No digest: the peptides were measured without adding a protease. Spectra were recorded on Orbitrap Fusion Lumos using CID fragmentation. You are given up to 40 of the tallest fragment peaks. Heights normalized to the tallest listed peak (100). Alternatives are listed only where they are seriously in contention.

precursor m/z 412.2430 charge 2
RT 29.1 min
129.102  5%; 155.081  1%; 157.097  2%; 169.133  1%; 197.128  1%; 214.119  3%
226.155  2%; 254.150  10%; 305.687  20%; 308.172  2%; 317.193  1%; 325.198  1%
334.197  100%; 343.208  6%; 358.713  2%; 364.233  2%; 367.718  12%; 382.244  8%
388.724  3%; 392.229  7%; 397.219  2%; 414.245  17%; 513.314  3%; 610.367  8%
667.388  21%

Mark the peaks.
ion	m/z
y3+ +ARA	317.193
y4+ +P	414.245
y5+ +V	513.314
y6+ +P	610.367
y6++	305.687
y7+ +G	667.388
y7++	334.197
b2+ +GV	157.097
b3+ +G	214.119
b8++	367.718
y4-NH3+	397.219
b5-H2O+	392.229
b8-H2O++	358.713
a2+	129.102
int GP	155.081
int PV-CO	169.133
int PV	197.128
int VGP	254.150
int PAR	325.198

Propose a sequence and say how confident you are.
GVGPVPARA (confidence 99%)

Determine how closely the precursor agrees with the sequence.
The calculated m/z equals 412.2429; accordingly, the error equals +0.3 ppm.

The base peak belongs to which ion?
The peak at m/z 334.197 comes from y7++, that is, the last 7 residues (GPVPARA), charge 2+.

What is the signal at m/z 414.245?
m/z 414.245, ion y4+, the last 4 residues (PARA), charge 1+.